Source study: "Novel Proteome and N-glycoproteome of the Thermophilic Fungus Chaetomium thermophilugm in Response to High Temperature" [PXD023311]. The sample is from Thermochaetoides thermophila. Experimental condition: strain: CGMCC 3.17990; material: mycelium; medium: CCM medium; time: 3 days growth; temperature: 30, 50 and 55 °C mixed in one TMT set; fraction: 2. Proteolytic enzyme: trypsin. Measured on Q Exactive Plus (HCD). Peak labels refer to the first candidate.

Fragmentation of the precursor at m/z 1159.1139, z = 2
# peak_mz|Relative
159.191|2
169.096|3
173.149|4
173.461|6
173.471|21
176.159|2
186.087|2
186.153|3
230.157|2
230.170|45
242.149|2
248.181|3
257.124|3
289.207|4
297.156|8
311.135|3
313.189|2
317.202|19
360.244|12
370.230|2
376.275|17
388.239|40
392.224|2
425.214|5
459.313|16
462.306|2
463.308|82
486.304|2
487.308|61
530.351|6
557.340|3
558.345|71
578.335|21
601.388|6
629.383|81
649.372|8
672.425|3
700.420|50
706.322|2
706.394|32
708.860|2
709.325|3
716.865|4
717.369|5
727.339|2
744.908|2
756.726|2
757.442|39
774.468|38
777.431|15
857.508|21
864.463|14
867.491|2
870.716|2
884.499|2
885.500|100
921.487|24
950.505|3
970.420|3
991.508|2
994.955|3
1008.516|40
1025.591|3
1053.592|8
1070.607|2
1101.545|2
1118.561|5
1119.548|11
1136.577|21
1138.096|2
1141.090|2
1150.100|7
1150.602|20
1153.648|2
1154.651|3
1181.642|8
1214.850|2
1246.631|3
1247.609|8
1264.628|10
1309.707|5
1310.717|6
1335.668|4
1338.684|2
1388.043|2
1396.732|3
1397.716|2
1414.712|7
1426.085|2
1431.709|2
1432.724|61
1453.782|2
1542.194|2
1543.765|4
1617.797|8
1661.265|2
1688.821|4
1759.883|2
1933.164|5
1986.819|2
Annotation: y1 at 376.275, y2 at 463.308, y3 at 578.335, y4 at 649.372, y5 at 706.394, y6 at 777.431, y7 at 864.463, y8 at 921.487, y9 at 1008.516, y10 at 1136.577, y11 at 1264.628, y12 at 1335.668, y13 at 1432.724, y13^2 at 716.865, y15 at 1617.797, y17 at 1759.883, b1 at 317.202, b2 at 388.239, b3 at 487.308, b4 at 558.345, b5 at 629.383, b6 at 700.420, b7 at 757.442, b8 at 885.500, b10 at 1053.592, b11 at 1181.642, b12 at 1309.707, b13 at 1396.732, y10-H2O at 1118.561, y10-NH3 at 1119.548, y11-H2O at 1246.631, y11-NH3 at 1247.609, y13-H2O at 1414.712, y14-NH3 at 1543.765, b2-H2O at 370.230, b8-H2O at 867.491, a1 at 289.207, a2 at 360.244, a3 at 459.313, a4 at 530.351, a5 at 601.388, a6 at 672.425, a8 at 857.508, a10 at 1025.591, a11 at 1153.648, p-H2O^2 at 1150.100, p-NH3^2 at 1150.602, int(PA) at 169.096, int(GQ) at 186.087, int(AVA) at 242.149, int(QQ) at 257.124, int(QPA) at 297.156, int(AVAA) at 313.189, int(QPAQ) at 425.214, cleaved tag at 230.170, y13^2 M+1 at 717.369, a11 M+1 at 1154.651, b12 M+1 at 1310.717
Peptide matches:
1. [+229.1629]-SAVAAAGQPAQQSGSAGADSK[+229.1629] [high, 99%]
Modifications: a TMT 6/10/11-plex tag on the N-terminus and a TMT 6/10/11-plex tag on K21
Elemental formula: C90[13C]8H163N27[15N]2O35
Monoisotopic mass: 2316.2075 Da
Error: +2.5 ppm
Matched intensity: 87%
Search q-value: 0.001
Residues whose order the peaks leave open: none